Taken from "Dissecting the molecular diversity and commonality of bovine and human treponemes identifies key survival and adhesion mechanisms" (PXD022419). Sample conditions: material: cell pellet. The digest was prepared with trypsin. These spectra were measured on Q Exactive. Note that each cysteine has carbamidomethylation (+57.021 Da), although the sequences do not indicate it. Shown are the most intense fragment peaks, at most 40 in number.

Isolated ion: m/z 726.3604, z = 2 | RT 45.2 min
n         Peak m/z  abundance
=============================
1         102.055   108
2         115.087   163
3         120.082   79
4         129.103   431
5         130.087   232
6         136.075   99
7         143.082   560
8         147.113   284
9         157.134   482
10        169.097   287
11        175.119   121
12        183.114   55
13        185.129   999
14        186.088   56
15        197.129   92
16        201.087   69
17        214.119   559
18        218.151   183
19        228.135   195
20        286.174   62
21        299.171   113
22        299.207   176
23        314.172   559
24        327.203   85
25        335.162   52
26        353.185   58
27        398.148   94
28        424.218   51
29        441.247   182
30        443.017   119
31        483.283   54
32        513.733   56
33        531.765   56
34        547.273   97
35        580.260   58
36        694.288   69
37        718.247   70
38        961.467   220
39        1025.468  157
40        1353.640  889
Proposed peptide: LAEIPAYM(ox)VDDAK [near certain, 99%]
Elemental formula: C64H102N14O22S; Error: +3.3 ppm; From protein: Elongation factor G (fusA, A0A0B7GY56); Location: 197-209
Assignments: y1 at 147.11, y2 at 218.15, y5 at 547.27, y9 at 1025.47, b2 at 185.13, b3 at 314.17, y1-H2O at 129.10, y1-NH3 at 130.09, y9-CH4SO at 961.47, a2 at 157.13, a3 at 286.17, imm(E) at 102.06, imm(Y) at 136.08